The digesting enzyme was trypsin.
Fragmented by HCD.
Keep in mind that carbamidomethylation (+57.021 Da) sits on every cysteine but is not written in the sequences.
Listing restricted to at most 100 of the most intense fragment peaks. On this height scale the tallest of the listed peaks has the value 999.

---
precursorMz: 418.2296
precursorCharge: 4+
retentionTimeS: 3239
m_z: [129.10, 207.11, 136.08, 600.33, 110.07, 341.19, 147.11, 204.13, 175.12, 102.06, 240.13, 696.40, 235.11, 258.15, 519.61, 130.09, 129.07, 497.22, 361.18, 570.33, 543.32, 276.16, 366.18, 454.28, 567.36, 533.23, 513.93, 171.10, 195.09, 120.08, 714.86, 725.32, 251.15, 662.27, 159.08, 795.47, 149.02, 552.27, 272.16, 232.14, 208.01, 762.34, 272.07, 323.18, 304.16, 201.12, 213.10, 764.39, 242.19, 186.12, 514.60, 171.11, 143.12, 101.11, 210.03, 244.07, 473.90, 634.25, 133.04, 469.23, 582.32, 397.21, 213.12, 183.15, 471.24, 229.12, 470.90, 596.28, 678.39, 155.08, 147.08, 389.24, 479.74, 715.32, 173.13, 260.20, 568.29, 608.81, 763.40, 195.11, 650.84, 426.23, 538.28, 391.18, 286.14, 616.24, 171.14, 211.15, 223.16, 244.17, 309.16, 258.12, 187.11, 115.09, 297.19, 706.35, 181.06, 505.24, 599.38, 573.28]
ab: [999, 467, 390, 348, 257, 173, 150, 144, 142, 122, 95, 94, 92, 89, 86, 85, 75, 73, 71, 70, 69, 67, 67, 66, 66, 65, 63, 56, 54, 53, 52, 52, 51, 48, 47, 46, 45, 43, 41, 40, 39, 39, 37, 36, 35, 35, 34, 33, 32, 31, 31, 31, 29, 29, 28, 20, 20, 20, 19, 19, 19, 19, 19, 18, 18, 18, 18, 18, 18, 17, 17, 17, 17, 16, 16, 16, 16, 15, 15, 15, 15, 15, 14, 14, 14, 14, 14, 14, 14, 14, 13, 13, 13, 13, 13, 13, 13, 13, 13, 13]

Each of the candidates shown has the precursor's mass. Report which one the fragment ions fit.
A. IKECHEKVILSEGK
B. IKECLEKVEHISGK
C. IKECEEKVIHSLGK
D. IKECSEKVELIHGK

D - IKECSEKVELIHGK.

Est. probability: 99%
Interpreted peaks:
147.11	y1
204.13	y2
341.19	y3
171.10	y3 2+
454.28	y4
567.36	y5
696.40	y6
795.47	y7
570.33	y10 2+
714.86	y12 2+
519.61	y13 3+
242.19	b2
552.27	b9 2+
608.81	b10 2+
129.10	y1-H2O
130.09	y1-NH3
186.12	y2-H2O
187.11	y2-NH3
323.18	y3-H2O
678.39	y6-H2O
389.24	y7-H2O 2+
706.35	y12-NH3 2+
101.11	imm. K
102.06	imm. E
110.07	imm. H
133.04	imm. C(cam)